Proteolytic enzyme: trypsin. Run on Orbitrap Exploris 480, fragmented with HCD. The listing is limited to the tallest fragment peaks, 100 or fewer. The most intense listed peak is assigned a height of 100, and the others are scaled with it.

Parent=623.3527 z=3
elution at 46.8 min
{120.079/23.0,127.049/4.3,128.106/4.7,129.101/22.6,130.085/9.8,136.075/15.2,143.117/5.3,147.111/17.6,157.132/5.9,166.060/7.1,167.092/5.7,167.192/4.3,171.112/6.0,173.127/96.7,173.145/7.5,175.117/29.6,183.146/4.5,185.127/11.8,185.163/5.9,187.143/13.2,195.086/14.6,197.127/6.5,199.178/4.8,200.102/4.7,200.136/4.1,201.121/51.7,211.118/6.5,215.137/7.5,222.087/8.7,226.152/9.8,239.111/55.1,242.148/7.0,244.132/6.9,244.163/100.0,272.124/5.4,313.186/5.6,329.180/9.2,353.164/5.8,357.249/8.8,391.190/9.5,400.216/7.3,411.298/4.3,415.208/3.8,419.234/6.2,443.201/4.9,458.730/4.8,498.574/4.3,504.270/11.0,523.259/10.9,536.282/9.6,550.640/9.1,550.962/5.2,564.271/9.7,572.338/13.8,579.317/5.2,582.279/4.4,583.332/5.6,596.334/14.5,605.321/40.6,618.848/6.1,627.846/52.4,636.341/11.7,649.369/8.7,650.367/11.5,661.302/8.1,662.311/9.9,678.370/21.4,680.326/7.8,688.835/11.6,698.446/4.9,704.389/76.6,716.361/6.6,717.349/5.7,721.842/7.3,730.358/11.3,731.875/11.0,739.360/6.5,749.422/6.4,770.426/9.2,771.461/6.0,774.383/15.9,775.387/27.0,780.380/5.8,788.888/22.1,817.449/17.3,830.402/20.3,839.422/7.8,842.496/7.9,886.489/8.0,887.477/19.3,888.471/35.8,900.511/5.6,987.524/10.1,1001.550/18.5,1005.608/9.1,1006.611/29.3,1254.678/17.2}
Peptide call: SLQALTPGLTHLLGYQR (confident)
Modifications: none; Molecular formula: C84H138N24O24; Monoisotopic mass: 1867.0316 Da; Measured neutral mass: 1867.036 Da; Order taken from the database: S1-L2, G8-L9, G14-Q16
Fragment annotation:
175.117 → y1
523.259 → y4
636.341 → y5
749.422 → y6
886.489 → y7
987.524 → y8
579.317 → y10^2
1254.678 → y11
627.846 → y11^2
678.370 → y12^2
770.426 → y14^2
201.121 → b2
329.180 → b3
400.216 → b4
618.848 → y11-H2O^2
596.334 → b6-H2O
173.127 → a2
313.186 → internal LQA
136.075 → imm Y
Probable co-eluting peptide: THGFFALIIPK (2+), giving y1 147.111, b2 239.111, y2 244.163, y3 357.249, b4 443.201, b6 661.302, b7 774.383, y9 1005.608